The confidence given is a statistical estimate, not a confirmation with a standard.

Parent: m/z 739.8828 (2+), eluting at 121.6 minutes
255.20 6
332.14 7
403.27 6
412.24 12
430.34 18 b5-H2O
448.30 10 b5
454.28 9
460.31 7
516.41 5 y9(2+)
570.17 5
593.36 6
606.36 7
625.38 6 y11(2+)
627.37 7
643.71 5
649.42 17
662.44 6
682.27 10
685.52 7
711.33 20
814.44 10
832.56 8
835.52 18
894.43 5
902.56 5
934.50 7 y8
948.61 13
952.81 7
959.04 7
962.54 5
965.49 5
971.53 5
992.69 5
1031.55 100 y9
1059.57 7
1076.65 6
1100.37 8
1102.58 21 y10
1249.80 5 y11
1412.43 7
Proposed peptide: TGAFAPSETSELLR (90%)
Mods: none
Precursor neutral mass: 1477.751 Da

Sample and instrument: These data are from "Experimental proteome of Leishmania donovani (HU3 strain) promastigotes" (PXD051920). This one is from Leishmania donovani. Experimental condition: strain: HU3; material: promastigote cells; time: mid-logarithmic growth phase; medium: RPMI with 10% fetal bovine serum and hemin. Digestion enzyme: trypsin. Analysis was carried out on LTQ Orbitrap Velos. Fragment masses are of low resolution, good to about 0.5 m/z.